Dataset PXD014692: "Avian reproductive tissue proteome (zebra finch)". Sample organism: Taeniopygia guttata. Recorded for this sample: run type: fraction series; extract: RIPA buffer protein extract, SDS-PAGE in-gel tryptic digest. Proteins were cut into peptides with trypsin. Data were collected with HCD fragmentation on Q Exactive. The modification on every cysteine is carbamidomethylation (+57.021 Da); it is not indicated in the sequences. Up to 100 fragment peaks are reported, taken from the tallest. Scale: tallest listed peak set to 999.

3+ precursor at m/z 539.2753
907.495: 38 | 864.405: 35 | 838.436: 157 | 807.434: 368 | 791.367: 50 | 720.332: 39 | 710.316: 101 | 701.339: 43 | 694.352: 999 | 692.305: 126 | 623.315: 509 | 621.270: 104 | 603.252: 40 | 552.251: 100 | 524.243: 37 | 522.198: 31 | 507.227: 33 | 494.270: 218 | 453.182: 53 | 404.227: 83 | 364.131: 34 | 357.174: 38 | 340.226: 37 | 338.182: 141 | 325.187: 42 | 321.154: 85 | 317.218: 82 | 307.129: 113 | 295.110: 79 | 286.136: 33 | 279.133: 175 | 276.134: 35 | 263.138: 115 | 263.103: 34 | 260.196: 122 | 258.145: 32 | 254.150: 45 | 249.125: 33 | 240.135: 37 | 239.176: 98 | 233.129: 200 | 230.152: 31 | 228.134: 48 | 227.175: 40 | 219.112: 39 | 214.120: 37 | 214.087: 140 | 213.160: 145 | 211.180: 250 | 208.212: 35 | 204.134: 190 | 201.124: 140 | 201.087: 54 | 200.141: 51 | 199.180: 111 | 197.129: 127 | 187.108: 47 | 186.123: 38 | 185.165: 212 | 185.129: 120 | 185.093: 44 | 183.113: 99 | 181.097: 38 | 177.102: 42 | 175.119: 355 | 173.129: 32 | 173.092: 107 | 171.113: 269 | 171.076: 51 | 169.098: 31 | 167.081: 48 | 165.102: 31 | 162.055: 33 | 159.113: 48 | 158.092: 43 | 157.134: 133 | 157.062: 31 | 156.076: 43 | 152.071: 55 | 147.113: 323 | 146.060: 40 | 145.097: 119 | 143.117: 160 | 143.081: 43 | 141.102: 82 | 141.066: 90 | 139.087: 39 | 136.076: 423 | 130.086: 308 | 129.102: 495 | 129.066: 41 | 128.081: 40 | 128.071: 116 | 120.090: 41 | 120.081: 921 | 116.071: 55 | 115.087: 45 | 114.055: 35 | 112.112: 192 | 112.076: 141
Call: FM[+15.9949]SAVASVLAEK[+27.9949]YR
P(correct): 0.90
PTMs: oxidation on M2 and formylation on K12
Chemical formula: C72H114N18O22S
Precursor error: -2.2 ppm
Explained intensity: 40%
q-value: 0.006
Source protein: Hemoglobin alpha, subunit D (HBAD, B5FXM1)
Taxon: Taeniopygia guttata
Residues the ladder does not order: F1-M2, S3-A4, A6-S7
Identified fragments:
m/z 120.081: immonium F
m/z 136.076: immonium Y
m/z 158.092: y1-NH3+
m/z 175.119: y1+
m/z 240.135: int SAV-H2O
m/z 258.145: int SAV
m/z 295.110: b2+
m/z 321.154: y2-NH3+
m/z 338.182: y2+
m/z 364.131: b3-H2O+
m/z 404.227: y6++
m/z 453.182: b4+
m/z 494.270: y3+
m/z 552.251: b5+
m/z 623.315: y4+
m/z 692.305: b7-H2O+
m/z 694.352: y5+
m/z 710.316: b7+
m/z 791.367: b8-H2O+
m/z 807.434: y6+